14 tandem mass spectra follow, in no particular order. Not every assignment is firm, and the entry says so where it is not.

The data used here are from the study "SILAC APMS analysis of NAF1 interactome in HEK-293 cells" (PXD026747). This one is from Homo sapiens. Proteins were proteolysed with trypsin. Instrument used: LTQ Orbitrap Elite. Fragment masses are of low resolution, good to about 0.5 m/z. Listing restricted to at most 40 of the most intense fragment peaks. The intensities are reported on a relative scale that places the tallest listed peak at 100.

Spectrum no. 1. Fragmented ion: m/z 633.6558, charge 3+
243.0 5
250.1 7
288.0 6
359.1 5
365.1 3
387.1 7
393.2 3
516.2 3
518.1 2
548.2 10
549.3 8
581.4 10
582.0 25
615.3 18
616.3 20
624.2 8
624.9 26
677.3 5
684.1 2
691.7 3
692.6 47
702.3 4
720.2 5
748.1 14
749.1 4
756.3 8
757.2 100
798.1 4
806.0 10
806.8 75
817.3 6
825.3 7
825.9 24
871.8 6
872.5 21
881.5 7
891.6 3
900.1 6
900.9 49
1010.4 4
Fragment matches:
| m/z | ion |
|---|---|
| 250.1 | y2 |
| 365.1 | y3 |
| 692.6 | y12^2+ |
| 757.2 | y13^2+ |
| 806.8 | y14^2+ |
| 871.8 | y15^2+ |
| 582.0 | y15^3+ |
| 900.9 | y16^2+ |
| 288.0 | b3 |
| 387.1 | b4 |
| 516.2 | b5 |
| 825.3 | b15^2+ |
| 359.1 | a4 |
| 748.1 | y13-H2O^2+ or y13-NH3^2+ |
Sequence: VGMVETNSQDR[+6.0201]PVDDVK[+4.0251]
Probability: 90%
Elemental formula: C71[13C]6H125[2H]4N23O30S; Bond coverage: 7 of 16; Organism: Homo sapiens; Order taken from the database: T6-D14, V16-K17

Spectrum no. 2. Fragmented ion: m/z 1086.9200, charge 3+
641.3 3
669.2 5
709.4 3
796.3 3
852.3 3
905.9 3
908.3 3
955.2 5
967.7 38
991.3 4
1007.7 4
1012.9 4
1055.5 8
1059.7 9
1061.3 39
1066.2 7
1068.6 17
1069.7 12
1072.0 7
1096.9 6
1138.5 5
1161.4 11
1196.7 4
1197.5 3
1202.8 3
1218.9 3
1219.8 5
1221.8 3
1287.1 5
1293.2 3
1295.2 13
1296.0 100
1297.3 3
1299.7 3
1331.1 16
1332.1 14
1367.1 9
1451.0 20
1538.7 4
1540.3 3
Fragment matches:
| m/z | ion |
|---|---|
| 1055.5 | y10 |
| 1061.3 | y20^2+ |
| 1096.9 | y21^2+ |
| 1161.4 | y22^2+ |
| 1196.7 | y23^2+ |
| 1296.0 | y25^2+ |
| 1331.1 | y26^2+ |
| 1367.1 | y27^2+ |
| 1451.0 | y29^2+ |
| 967.7 | y29^3+ |
| 991.3 | y30^3+ |
| 669.2 | b8 |
| 1138.5 | b13 |
Sequence: ESAAPAAAPTAEAPPPSVVTR[+6.0201]PEPQALPSPAIR[+6.0201]
Probability: 90%
Elemental formula: C131[13C]12H232N40O46; Bond coverage: 10 of 32; Organism: Homo sapiens; Order taken from the database: E1-A3, P5-A6, P9-T10, P14-E23, P24-R33

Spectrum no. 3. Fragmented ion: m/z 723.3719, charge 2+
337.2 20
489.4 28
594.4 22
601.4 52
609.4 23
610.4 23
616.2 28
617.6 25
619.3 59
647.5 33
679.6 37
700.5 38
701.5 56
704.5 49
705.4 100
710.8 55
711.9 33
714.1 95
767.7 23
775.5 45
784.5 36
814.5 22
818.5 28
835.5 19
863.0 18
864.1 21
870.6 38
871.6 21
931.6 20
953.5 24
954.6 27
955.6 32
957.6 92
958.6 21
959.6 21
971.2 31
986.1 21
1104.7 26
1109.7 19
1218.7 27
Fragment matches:
| m/z | ion |
|---|---|
| 337.2 | y2 |
| 594.4 | y5 |
| 870.6 | y7 |
| 957.6 | y8 |
| 1104.7 | y9 |
| 1218.7 | y10 |
| 489.4 | b5 |
| 705.4 | b7 |
| 953.5 | b9 |
| 1109.7 | b11 |
| 835.5 | b8-NH3 |
| 871.6 | y7 M+1 |
| 958.6 | y8 M+1 |
Sequence: AGVNFSEFTGVWK[+4.0251]
Probability: 99%
Elemental formula: C68H92[2H]4N16O19; Bond coverage: 8 of 12; Organism: Homo sapiens; Order taken from the database: A1-V3, G10-V11, W12-K13

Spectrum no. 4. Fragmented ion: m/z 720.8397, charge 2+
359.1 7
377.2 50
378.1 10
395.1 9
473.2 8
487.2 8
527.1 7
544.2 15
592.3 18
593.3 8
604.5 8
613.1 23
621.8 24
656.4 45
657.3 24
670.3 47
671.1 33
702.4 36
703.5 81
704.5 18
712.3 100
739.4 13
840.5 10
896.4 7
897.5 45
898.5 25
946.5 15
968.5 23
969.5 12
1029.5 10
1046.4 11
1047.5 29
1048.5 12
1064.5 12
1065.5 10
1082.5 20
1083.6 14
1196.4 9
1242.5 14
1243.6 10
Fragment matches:
| m/z | ion |
|---|---|
| 377.2 | y3 |
| 592.3 | y5 |
| 739.4 | y6 |
| 840.5 | y7 |
| 897.5 | y8 |
| 968.5 | y9 |
| 1082.5 | y10 |
| 1242.5 | y11 |
| 621.8 | y11^2+ |
| 670.3 | y12^2+ |
| 359.1 | b3 |
| 473.2 | b4 |
| 544.2 | b5 |
| 702.4 | b7 |
| 1064.5 | b10 |
| 487.2 | y4-H2O |
| 527.1 | b5-NH3 |
| 1046.4 | b10-H2O |
| 1047.5 | b10-NH3 |
| 712.3 | p-H2O^2+ |
| 378.1 | y3 M+1 |
| 593.3 | y5 M+1 |
| 898.5 | y8 M+1 |
| 969.5 | y9 M+1 |
| 1048.5 | b10-NH3 M+1 |
| 1083.6 | y10 M+1 |
| 1243.6 | y11 M+1 |
Sequence: TPC[+57.0215]NAGTFSQPEK[+4.0251]
Probability: 99%
Elemental formula: C60H89[2H]4N17O22S; Bond coverage: 9 of 12; Organism: Homo sapiens; Order taken from the database: S9-Q10, P11-K13

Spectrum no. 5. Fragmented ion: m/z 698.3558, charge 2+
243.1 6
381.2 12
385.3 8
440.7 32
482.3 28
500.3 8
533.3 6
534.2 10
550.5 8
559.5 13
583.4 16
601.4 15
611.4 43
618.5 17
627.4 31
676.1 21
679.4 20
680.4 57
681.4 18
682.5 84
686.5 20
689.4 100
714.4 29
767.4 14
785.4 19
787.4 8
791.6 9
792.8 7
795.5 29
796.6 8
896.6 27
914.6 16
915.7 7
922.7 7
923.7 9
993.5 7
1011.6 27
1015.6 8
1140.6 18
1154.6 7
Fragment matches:
| m/z | ion |
|---|---|
| 381.2 | y3 |
| 611.4 | y5 |
| 682.5 | y6 |
| 795.5 | y7 |
| 896.6 | y8 |
| 1011.6 | y9 |
| 1140.6 | y10 |
| 627.4 | y11^2+ |
| 385.3 | b4 |
| 500.3 | b5 |
| 601.4 | b6 |
| 714.4 | b7 |
| 785.4 | b8 |
| 914.6 | b9 |
| 1015.6 | b10 |
| 993.5 | y9-H2O |
| 618.5 | y11-H2O^2+ |
| 583.4 | b6-H2O |
| 767.4 | b8-H2O |
| 686.5 | a7 |
| 482.3 | y4 or b5-H2O |
| 689.4 | p-H2O^2+ |
| 796.6 | y7 M+1 |
| 915.7 | b9 M+1 |
Sequence: AALEDTLAETEAR[+6.0201]
Probability: 99%
Elemental formula: C51[13C]6H96N16O24; Bond coverage: 9 of 12; Organism: Homo sapiens; Order taken from the database: E11-R13

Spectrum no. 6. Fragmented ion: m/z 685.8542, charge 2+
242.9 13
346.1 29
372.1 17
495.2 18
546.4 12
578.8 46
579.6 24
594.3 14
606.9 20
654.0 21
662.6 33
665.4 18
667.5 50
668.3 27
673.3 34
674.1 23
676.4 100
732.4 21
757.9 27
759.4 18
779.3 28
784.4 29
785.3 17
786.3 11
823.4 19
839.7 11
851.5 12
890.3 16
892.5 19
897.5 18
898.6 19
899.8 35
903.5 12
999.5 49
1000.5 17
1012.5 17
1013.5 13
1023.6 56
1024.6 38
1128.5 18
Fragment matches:
| m/z | ion |
|---|---|
| 495.2 | y4 |
| 594.3 | y5 |
| 665.4 | y6 |
| 779.3 | y7 |
| 892.5 | y8 |
| 759.4 | b7-H2O |
| 676.4 | p-H2O^2+ |
Sequence: EYSVLNAVDQAR[+6.0201]
Probability: 85%
Elemental formula: C52[13C]6H93N17O21; Bond coverage: 5 of 11; Organism: Homo sapiens; Order taken from the database: E1-V4, D9-R12

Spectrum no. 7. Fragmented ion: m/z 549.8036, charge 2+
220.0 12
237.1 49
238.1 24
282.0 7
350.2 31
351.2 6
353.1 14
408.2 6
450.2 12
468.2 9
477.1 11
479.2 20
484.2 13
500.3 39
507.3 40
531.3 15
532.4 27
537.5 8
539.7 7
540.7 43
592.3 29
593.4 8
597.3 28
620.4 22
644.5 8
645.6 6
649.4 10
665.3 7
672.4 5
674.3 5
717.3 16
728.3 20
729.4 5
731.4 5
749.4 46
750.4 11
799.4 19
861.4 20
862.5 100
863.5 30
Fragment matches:
| m/z | ion |
|---|---|
| 353.1 | y3 |
| 450.2 | y4 |
| 507.3 | y5 |
| 620.4 | y6 |
| 749.4 | y7 |
| 862.5 | y8 |
| 500.3 | y9^2+ |
| 237.1 | b2 |
| 350.2 | b3 |
| 479.2 | b4 |
| 592.3 | b5 |
| 649.4 | b6 |
| 861.4 | b8 |
| 731.4 | y7-H2O |
| 728.3 | b7-H2O |
| 220.0 | y2-H2O or b2-NH3 |
| 540.7 | p-H2O^2+ |
| 351.2 | b3 M+1 |
| 593.4 | b5 M+1 |
| 729.4 | b7-H2O M+1 |
| 750.4 | y7 M+1 |
| 863.5 | y8 M+1 |
Sequence: VHIEIGPDGR[+6.0201]
Probability: 99%
Elemental formula: C41[13C]6H77N15O15; Bond coverage: 8 of 9; Order taken from the database: G9-R10

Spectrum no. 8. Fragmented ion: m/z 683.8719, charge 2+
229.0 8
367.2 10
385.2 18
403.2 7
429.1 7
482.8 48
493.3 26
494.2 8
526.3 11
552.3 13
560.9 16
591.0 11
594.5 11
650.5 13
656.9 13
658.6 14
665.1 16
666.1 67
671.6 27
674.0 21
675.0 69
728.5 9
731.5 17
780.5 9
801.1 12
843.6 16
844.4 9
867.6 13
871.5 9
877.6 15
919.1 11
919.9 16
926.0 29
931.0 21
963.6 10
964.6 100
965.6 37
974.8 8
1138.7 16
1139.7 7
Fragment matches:
| m/z | ion |
|---|---|
| 594.5 | y6 |
| 780.5 | y8 |
| 867.6 | y9 |
| 964.6 | y10 |
| 482.8 | y10^2+ |
| 526.3 | y11^2+ |
| 1138.7 | y12 |
| 229.0 | b2 |
| 403.2 | b4 |
| 385.2 | b4-H2O |
| 675.0 | p-H2O^2+ |
| 965.6 | y10 M+1 |
| 1139.7 | y12 M+1 |
Sequence: LDSSPSVSSTLAAK[+4.0251]
Probability: 90%
Elemental formula: C57H95[2H]4N15O23; Bond coverage: 6 of 13; Organism: Homo sapiens; Order taken from the database: L1-D2, V7-S8, S9-K14

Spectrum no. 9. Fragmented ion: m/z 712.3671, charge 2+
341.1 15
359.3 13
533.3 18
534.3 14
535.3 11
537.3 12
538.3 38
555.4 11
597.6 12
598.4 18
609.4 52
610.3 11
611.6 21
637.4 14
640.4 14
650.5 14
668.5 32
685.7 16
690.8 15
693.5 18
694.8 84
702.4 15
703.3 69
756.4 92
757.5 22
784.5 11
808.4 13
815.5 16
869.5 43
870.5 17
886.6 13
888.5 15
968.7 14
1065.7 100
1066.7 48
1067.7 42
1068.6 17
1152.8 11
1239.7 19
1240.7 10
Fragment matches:
| m/z | ion |
|---|---|
| 637.4 | y6 |
| 784.5 | y7 |
| 1239.7 | y12 |
| 640.4 | b7 |
| 533.3 | y5-NH3 |
| 703.3 | p-H2O^2+ |
| 1240.7 | y12 M+1 |
Sequence: SPTAPSVFSPTGNR[+6.0201]
Probability: 55%

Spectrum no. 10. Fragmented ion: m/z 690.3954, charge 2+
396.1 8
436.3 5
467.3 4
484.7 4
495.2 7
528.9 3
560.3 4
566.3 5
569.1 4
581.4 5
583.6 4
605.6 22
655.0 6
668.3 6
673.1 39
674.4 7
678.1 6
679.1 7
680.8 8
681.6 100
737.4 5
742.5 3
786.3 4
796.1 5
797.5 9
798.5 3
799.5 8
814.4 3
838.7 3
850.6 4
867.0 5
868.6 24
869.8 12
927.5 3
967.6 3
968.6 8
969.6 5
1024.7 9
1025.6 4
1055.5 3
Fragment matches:
| m/z | ion |
|---|---|
| 436.3 | y4 |
| 797.5 | y7 |
| 868.6 | y8 |
| 967.6 | y9 |
| 1024.7 | y10 |
| 850.6 | y8-H2O |
| 396.1 | b4-NH3 |
| 495.2 | b5-NH3 |
| 566.3 | b6-NH3 |
| 814.4 | b8-NH3 |
| 927.5 | b9-NH3 |
| 681.6 | p-H2O^2+ |
| 798.5 | y7 M+1 |
| 869.8 | y8 M+1 |
| 1025.6 | y10 M+1 |
Sequence: QNIGVATFIGLDK[+4.0251]
Probability: 99%
Elemental formula: C62H98[2H]4N16O19; Bond coverage: 5 of 12; Organism: Homo sapiens; Order taken from the database: Q1-I3, T7-I9, G10-K13

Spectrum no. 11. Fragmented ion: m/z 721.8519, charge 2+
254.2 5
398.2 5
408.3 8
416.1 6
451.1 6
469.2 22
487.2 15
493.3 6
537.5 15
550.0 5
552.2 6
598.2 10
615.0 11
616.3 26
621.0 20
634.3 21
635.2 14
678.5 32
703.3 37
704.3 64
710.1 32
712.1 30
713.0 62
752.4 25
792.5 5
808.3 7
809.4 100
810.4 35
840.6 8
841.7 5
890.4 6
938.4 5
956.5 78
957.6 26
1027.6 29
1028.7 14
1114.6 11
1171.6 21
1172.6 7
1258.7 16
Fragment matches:
| m/z | ion |
|---|---|
| 408.3 | y3 |
| 537.5 | y4 |
| 752.4 | y6 |
| 809.4 | y7 |
| 956.5 | y8 |
| 1027.6 | y9 |
| 1114.6 | y10 |
| 1171.6 | y11 |
| 1258.7 | y12 |
| 678.5 | y13^2+ |
| 416.1 | b5 |
| 487.2 | b6 |
| 634.3 | b7 |
| 792.5 | y7-NH3 |
| 938.4 | y8-H2O |
| 621.0 | y12-H2O^2+ |
| 254.2 | b3-H2O |
| 398.2 | b5-H2O |
| 469.2 | b6-H2O |
| 616.3 | b7-H2O |
| 713.0 | p-H2O^2+ |
| 810.4 | y7 M+1 |
| 957.6 | y8 M+1 |
| 1028.7 | y9 M+1 |
| 1172.6 | y11 M+1 |
Sequence: SPSGSAFGSQENLR[+6.0201]
Probability: 99%
Elemental formula: C53[13C]6H93N19O23; Bond coverage: 10 of 13; Organism: Homo sapiens; Order taken from the database: S9-Q10, N12-R14

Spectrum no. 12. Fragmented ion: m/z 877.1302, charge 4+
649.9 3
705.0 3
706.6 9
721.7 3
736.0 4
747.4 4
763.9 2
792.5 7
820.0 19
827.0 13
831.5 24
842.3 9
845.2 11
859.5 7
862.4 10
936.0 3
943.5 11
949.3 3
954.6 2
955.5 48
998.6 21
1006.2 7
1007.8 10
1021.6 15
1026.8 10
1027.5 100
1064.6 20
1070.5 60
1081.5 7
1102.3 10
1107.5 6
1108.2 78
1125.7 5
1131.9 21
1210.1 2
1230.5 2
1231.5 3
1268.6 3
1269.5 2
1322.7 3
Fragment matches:
| m/z | ion |
|---|---|
| 705.0 | y13^2+ |
| 842.3 | y15^2+ |
| 1007.8 | y18^2+ |
| 955.5 | y25^3+ |
| 1027.5 | y27^3+ |
| 1108.2 | y29^3+ |
| 1131.9 | y30^3+ |
| 862.4 | y7 or b8 |
| 1070.5 | y28^3+ or b10-H2O |
Sequence: IALESEGR[+6.0201]PEEQM[+15.9949]ESDNC[+57.0215]SGGDDDWTHLSSK[+4.0251]
Probability: 90%
Elemental formula: C134[13C]6H211[2H]4N41O60S2; Bond coverage: 7 of 30; Organism: Homo sapiens; Order taken from the database: L3-E4, S5-E6, G7-M13, E14-D16, N17-C18, S19-K31

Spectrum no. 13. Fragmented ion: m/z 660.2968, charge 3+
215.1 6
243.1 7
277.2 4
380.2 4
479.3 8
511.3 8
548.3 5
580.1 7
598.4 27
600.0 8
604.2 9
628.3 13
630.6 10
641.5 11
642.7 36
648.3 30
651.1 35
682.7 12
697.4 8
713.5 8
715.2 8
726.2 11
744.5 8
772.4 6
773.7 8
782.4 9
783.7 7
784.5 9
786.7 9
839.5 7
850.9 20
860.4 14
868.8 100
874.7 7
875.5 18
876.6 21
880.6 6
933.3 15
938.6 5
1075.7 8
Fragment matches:
| m/z | ion |
|---|---|
| 511.3 | y4 |
| 598.4 | y5 |
| 697.4 | y6 |
| 784.5 | y7 |
| 715.2 | y13^2+ |
| 648.3 | b6 |
Sequence: DSSTC[+57.0215]PGDYVLSVSENSR[+6.0201]
Probability: 85%
Elemental formula: C73[13C]6H125N23O34S; Bond coverage: 6 of 17; Organism: Homo sapiens; Order taken from the database: D1-C5, G7-L11, E15-R18

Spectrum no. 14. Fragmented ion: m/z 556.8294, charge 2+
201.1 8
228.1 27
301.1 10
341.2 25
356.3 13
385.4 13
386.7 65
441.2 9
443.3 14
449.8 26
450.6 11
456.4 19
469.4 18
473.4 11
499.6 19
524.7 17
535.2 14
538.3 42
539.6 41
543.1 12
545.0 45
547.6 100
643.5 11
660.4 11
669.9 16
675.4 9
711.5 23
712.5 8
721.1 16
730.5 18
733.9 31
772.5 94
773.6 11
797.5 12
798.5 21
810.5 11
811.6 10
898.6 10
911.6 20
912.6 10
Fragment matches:
| m/z | ion |
|---|---|
| 675.4 | y6 |
| 772.5 | y7 |
| 386.7 | y7^2+ |
| 443.3 | y8^2+ |
| 228.1 | b2 |
| 341.2 | b3 |
| 535.2 | b5 |
| 547.6 | p-H2O^2+ |
| 773.6 | y7 M+1 |
Sequence: INIPPPSVNR[+6.0201]
Probability: 70%